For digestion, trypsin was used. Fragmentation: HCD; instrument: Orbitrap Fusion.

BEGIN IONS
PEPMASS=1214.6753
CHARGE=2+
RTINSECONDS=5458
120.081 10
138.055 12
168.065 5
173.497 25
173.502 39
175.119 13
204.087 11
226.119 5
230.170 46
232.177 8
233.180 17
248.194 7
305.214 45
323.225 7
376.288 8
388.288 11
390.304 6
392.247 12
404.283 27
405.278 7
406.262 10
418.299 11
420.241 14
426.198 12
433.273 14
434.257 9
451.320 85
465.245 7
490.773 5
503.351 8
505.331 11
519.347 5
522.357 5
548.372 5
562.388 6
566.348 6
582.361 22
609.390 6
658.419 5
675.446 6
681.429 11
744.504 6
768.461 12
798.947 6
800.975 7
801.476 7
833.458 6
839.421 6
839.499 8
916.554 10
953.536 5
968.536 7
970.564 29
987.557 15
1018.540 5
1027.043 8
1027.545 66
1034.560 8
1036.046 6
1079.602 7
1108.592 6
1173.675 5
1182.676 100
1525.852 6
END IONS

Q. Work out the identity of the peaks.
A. 451.32 = y1+ +K[TMTpro], 582.36 = y2+ +M, 681.43 = y3+ +V, 768.46 = y4+ +S, 839.50 = y5+ +A, 968.54 = y6+ +E, 406.26 = b1+ +[TMTpro]-T, 519.35 = b2+ +I, 675.45 = b3+ +R, 1034.56 = b6+ +PM[Oxidation]D, 658.42 = b3-NH3+, 970.56 = b6-CH4SO+, 1525.85 = b11-CH4SO+, 1182.68 = parent-CH4SO++, 305.21 = tag ion

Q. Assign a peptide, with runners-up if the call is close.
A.
- [TMTpro]-TIRPM[Oxidation]DIEAIEASVMK[TMTpro] - almost certain, 99%

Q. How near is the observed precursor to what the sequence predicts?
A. Theoretical m/z 1214.6754; mass error -0.1 ppm.

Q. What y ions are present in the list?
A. y1, y2, y3, y4, y5 and y6.